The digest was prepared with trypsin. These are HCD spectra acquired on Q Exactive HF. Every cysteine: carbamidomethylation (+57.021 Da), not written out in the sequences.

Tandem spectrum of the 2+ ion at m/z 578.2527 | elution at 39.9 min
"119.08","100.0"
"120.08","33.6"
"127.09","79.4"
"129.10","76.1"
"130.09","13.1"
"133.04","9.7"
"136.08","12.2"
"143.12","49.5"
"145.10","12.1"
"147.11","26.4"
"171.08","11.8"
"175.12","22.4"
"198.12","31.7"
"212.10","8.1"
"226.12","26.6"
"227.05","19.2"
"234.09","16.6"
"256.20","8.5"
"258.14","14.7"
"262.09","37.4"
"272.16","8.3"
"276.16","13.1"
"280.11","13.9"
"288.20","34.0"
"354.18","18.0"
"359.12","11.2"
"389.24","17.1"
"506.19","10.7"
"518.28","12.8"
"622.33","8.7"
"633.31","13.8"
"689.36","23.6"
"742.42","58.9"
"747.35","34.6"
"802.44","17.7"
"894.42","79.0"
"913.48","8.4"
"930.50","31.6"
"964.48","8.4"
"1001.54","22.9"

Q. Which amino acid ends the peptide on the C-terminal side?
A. Residue: lysine (K).

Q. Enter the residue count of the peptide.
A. 9 amino acid residues.

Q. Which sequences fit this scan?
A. {"TCFNDELEK": 0.99}

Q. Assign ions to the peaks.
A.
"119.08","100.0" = ?
"120.08","33.6" = imm F
"127.09","79.4" = ?
"129.10","76.1" = y1-H2O
"130.09","13.1" = y1-NH3
"133.04","9.7" = imm C(cam)
"136.08","12.2" = ?
"143.12","49.5" = ?
"145.10","12.1" = ?
"147.11","26.4" = y1
"171.08","11.8" = ?
"175.12","22.4" = ?
"198.12","31.7" = ?
"212.10","8.1" = ?
"226.12","26.6" = ?
"227.05","19.2" = ?
"234.09","16.6" = a2
"256.20","8.5" = ?
"258.14","14.7" = y2-H2O
"262.09","37.4" = b2
"272.16","8.3" = ?
"276.16","13.1" = y2
"280.11","13.9" = ?
"288.20","34.0" = ?
"354.18","18.0" = ?
"359.12","11.2" = int NDE
"389.24","17.1" = y3
"506.19","10.7" = int FNDE
"518.28","12.8" = y4
"622.33","8.7" = ?
"633.31","13.8" = y5
"689.36","23.6" = ?
"742.42","58.9" = ?
"747.35","34.6" = y6
"802.44","17.7" = ?
"894.42","79.0" = y7
"913.48","8.4" = ?
"930.50","31.6" = ?
"964.48","8.4" = ?
"1001.54","22.9" = ?